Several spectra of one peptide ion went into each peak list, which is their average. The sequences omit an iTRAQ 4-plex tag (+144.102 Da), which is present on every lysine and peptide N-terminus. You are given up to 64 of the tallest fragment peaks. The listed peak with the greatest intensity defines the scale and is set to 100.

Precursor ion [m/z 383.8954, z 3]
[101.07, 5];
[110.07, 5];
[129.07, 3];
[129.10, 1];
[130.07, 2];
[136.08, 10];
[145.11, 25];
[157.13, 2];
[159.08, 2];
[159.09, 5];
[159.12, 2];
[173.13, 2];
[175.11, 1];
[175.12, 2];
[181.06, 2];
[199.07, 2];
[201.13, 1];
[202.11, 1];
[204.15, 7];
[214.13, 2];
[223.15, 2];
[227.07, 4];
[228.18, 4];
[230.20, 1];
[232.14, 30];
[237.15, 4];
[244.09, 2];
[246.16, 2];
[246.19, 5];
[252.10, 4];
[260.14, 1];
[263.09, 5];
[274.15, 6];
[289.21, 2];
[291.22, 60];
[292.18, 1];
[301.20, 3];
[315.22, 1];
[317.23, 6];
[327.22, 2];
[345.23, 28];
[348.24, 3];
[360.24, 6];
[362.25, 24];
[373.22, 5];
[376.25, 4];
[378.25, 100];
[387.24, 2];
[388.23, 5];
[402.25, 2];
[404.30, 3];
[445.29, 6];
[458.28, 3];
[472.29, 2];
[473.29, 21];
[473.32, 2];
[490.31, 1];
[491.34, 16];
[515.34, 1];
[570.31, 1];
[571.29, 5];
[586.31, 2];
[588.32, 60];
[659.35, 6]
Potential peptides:
1. SLQDALSK 0.99
PTMs: only the fixed ones; Chemical formula: C44[13C]6H88N12[15N]2O16; Calculated monoisotopic mass: 1148.6645 Da; Explained intensity: 73%; Bond coverage: 7 of 7; Protein match: Hsp70-Hsp90 organising protein (HOP, Q8ILC1); Location: 110-117; Protein's organism: Plasmodium falciparum
Identified fragments:
101.07 imm Q
145.11 whole tag
173.13 internal LS-CO
201.13 internal LS
204.15 a1
232.14 b1
244.09 internal QD
291.22 y1
317.23 a2
327.22 b2-H2O
345.23 b2
360.24 y2-H2O
378.25 y2
445.29 a3
473.29 b3
473.32 y3-H2O
491.34 y3
570.31 b4-H2O
571.29 b4-NH3
588.32 b4
659.35 b5

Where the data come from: Origin (species): Plasmodium falciparum. Ion dissociation was performed by HCD.